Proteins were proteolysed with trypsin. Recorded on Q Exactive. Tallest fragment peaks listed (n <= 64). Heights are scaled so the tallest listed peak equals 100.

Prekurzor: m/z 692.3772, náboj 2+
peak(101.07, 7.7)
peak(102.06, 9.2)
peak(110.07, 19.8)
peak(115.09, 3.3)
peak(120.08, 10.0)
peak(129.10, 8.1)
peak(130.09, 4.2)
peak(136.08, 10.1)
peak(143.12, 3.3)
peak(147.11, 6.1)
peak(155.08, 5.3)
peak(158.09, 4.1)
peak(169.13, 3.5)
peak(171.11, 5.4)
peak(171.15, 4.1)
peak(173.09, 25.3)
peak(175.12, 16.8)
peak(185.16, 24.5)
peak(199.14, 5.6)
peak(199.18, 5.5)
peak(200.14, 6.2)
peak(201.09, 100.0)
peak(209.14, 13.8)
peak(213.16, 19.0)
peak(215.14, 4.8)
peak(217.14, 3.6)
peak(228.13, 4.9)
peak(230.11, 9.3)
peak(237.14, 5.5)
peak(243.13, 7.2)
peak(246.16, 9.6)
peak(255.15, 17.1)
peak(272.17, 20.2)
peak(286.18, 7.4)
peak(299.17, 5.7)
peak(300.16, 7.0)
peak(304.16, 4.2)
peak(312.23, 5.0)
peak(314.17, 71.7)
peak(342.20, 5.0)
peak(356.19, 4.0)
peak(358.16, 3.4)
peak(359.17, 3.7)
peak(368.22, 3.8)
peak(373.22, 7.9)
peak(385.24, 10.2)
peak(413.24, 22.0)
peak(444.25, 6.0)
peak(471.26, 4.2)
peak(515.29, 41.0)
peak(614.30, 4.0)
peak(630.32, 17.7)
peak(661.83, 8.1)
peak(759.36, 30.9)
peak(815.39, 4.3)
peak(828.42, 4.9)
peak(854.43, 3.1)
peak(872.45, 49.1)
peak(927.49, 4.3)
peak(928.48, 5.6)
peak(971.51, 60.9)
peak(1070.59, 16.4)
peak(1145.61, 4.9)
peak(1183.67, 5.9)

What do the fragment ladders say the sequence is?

Neutral precursor mass: 1382.740 Da, from m/z 692.3772 at charge 2+.

y fragments, read from the C-terminus, starting with one water and one proton (19.018):
y1 175.12: +156.10 = R
y2 272.17: +97.05 = P
y3 373.22: +101.05 = T
y4 444.25: +71.03 = A
y5 515.29: +71.04 = A
y6 630.32: +115.03 = D
y7 759.36: +129.04 = E
y8 872.45: +113.09 = L/I
y9 971.51: +99.06 = V
y10 1070.59: +99.08 = V
y11 1183.67: +113.08 = L/I
Whole peptide (MH+) minus the last y ion: 200.08 = possibly A + E (order not shown)

b-ion ladder, read starting at the N-terminus, from a single proton (1.007):
b2 201.09: +200.08 = possibly A + E (order not shown)
b3 314.17: +113.08 = L/I
b4 413.24: +99.07 = V

From these steps alone: <200.08>LVVLEDAATPR. Read L as L or I.

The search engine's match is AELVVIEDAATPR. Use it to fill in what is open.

- AE: calculated 200.080, observed 200.08
The peptide's calculated mass is 1382.741 Da.

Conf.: 99%
Annotated peaks:
ion	m/z
y1	175.12
y2	272.17
y3	373.22
y4	444.25
y5	515.29
y6	630.32
y7	759.36
y8	872.45
y9	971.51
y10	1070.59
y11	1183.67
b2	201.09
b3	314.17
b4	413.24
y1-NH3	158.09
y2-NH3	255.15
y3-NH3	356.19
y8-H2O	854.43
a2	173.09
a3	286.18
a4	385.24
VV-CO internal	171.15
LV-CO internal	185.16
VV internal	199.14
LV internal	213.16
EL-CO internal	215.14
EL internal	243.13
LVV internal	312.23
ELV internal	342.20
IED internal	358.16
imm E	102.06